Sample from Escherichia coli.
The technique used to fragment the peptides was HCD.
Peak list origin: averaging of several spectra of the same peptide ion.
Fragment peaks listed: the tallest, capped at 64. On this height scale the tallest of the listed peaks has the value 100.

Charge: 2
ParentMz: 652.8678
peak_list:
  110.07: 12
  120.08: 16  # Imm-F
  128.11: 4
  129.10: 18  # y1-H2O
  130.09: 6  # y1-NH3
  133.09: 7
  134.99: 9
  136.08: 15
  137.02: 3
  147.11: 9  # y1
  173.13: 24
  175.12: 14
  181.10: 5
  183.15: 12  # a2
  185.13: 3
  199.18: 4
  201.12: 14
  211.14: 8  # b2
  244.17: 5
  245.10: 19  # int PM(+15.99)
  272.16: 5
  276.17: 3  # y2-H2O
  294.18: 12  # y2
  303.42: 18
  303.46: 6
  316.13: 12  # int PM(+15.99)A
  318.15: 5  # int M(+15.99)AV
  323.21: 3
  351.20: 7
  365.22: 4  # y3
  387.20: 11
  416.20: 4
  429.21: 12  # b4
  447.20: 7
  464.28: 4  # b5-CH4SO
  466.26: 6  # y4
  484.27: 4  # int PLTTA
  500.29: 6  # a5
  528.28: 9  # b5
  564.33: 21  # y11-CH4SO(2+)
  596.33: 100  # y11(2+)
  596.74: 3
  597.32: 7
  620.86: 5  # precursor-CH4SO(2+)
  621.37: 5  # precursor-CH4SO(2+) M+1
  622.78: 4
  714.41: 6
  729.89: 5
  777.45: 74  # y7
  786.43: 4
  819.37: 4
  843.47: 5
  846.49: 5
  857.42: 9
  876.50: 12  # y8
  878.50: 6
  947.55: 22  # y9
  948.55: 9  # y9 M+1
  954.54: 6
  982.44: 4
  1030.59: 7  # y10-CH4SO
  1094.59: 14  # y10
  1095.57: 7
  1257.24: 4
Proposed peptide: IPM(+15.99)AVPLTTAFK, confident, 99%
Bonds covered: 9 of 11
Order not fixed by the main ion series: P6-T8